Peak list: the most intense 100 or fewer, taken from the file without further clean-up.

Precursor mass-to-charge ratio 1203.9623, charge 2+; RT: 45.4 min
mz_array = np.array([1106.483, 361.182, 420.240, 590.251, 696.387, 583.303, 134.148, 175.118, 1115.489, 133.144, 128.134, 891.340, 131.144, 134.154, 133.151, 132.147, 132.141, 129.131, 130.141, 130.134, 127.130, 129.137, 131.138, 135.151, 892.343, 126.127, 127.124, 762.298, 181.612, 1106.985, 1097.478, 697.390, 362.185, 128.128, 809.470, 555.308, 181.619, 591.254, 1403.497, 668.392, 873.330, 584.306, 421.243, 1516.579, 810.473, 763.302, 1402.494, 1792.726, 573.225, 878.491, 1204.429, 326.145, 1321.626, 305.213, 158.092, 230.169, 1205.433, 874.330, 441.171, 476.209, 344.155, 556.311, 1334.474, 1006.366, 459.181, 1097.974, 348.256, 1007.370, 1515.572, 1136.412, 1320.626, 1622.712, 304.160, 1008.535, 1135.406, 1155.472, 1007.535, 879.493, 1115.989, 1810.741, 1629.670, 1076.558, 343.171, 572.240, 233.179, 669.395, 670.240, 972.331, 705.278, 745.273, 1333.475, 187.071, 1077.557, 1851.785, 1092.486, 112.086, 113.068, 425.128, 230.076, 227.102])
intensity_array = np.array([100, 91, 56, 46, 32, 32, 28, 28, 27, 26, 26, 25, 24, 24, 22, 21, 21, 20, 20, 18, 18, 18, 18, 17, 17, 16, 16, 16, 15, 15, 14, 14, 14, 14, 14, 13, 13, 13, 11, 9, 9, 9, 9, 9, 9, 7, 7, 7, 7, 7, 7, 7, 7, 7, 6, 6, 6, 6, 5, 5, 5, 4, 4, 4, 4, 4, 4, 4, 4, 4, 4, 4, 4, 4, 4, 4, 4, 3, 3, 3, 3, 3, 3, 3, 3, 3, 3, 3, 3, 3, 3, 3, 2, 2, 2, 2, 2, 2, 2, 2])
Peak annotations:
m/z 175.118: y1 +R
m/z 304.160: y2 +E
m/z 361.182: y3 +G
m/z 476.209: y4 +D
m/z 590.251: y5 +N
m/z 705.278: y6 +D
m/z 762.298: y7 +G
m/z 891.340: y8 +E
m/z 1006.366: y9 +D
m/z 1135.406: y10 +E
m/z 420.240: b1 +(+304.21)-D
m/z 583.303: b2 +Y
m/z 696.387: b3 +L
m/z 809.470: b4 +L
m/z 1516.579: b9
m/z 158.092: y1-NH3
m/z 343.171: y3-H2O
m/z 344.155: y3-NH3
m/z 459.181: y4-NH3
m/z 572.240: y5-H2O
m/z 573.225: y5-NH3
m/z 745.273: y7-NH3
m/z 873.330: y8-H2O
m/z 1333.475: y12-H3PO4
m/z 878.491: b5-H3PO4
m/z 1007.535: b6-H3PO4
m/z 555.308: a2
m/z 668.392: a3
m/z 187.071: internal-EG
m/z 230.076: internal-DN
m/z 112.086: imm R-NH3
m/z 305.213: intact tag
m/z 126.127: reporter ion
m/z 127.124: reporter ion
m/z 127.130: reporter ion
m/z 128.128: reporter ion
m/z 128.134: reporter ion
m/z 129.131: reporter ion
m/z 129.137: reporter ion
m/z 130.134: reporter ion
m/z 130.141: reporter ion
m/z 131.138: reporter ion
m/z 131.144: reporter ion
m/z 132.141: reporter ion
m/z 132.147: reporter ion
m/z 133.144: reporter ion
m/z 133.151: reporter ion
m/z 134.148: reporter ion
m/z 134.154: reporter ion
m/z 135.151: reporter ion
m/z 362.185: y3 iso1
m/z 421.243: b1 iso1
m/z 556.311: a2 iso1
m/z 584.306: b2 iso1
m/z 591.254: y5 iso1
m/z 669.395: a3 iso1
m/z 697.390: b3 iso1
m/z 763.302: y7 iso1
m/z 810.473: b4 iso1
m/z 874.330: y8-H2O iso1
m/z 879.493: b5-H3PO4 iso1
m/z 892.343: y8 iso1
m/z 1007.370: y9 iso1
m/z 1008.535: b6-H3PO4 iso1
m/z 1136.412: y10 iso1
Proposed peptide: (+304.21)-DYLLS(+79.97)ES(+79.97)EDEGDNDGER
How sure: very strong, 99%
Mods: a TMTpro tag on the N-terminus, phosphorylation on S5 and phosphorylation on S7
Elemental formula: C85[13C]7H142N22[15N]2O47P2
Calculated mass: 2405.9110 Da
Error: -0.4 ppm
Share of listed intensity explained: 75%
Bonds covered: 14 of 16
Source protein: U3 small nucleolar RNA-associated protein 14 homolog A (UTP14A, Q9BVJ6)
Residues: 25-41
Measured neutral mass: 2405.910 Da

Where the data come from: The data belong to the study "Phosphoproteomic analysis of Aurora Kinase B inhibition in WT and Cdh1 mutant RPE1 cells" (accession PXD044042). Biological source: Homo sapiens. Sample details: strain: RPE1; material: cells; tmt mix: wild type and Cdh1 mutant, barasertib and untreated. Digestion enzyme: trypsin. The instrument was Orbitrap Eclipse, and the fragmentation method was HCD.